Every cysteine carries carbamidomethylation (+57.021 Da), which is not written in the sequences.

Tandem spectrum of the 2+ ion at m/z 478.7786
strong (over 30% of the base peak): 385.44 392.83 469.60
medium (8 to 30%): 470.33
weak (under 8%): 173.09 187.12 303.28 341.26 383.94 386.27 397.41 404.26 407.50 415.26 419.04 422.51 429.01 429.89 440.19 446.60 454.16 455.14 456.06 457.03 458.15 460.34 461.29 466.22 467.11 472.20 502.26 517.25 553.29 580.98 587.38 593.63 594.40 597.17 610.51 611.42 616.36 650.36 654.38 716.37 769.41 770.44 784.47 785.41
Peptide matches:
- ATPAVLTQR: 0.98
Mods: none; Molecular formula: C41H73N13O13; Calculated mass: 955.5451 Da; Backbone bonds with an ion: 3 of 8; Residues whose order the peaks leave open: A1-T2, P3-V5, T7-R9
Peak identities: 392.83 -> y7²⁺, 404.26 -> y3, 440.19 -> b5, 469.60 -> precursor-H2O²⁺, 517.25 -> y4, 553.29 -> b6, 784.47 -> y7, 785.41 -> y7 M+1

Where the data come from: The sample analysed here came from Magallana gigas. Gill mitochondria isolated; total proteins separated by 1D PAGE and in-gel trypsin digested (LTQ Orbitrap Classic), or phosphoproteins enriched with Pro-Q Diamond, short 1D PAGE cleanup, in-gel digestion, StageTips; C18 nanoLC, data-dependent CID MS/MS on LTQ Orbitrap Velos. Cleaved with trypsin. Spectra were acquired by CID fragmentation. MS2 resolution: low (0.5 m/z tolerance).